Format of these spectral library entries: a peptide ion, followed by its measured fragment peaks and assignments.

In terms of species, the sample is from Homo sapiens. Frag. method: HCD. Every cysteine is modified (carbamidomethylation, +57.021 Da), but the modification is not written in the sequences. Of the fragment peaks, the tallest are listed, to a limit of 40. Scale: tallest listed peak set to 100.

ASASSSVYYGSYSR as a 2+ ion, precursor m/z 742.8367
113.07 6
120.08 8
129.10 27
130.09 9
131.08 9 a2
136.08 15 imm Y
141.07 7 b2-18
147.11 12
159.08 27 b2
167.08 11
175.12 11 y1
212.10 30 b3-18
228.10 13
230.11 8 b3
237.12 4
244.09 8
254.11 4
260.20 9
262.15 4 y2
297.12 6
299.14 12 b4-18
315.13 9
317.15 8 b4
368.16 9
437.18 8
455.19 13
464.29 7
473.20 6 b6-18
512.25 9 y4
569.27 41 y5
732.33 47 y6
735.36 9
735.87 9
744.45 9
895.39 100 y7
994.46 32 y8
1081.49 36 y9
1168.52 30 y10
1181.51 8
1255.55 17 y11
Est. probability: 99%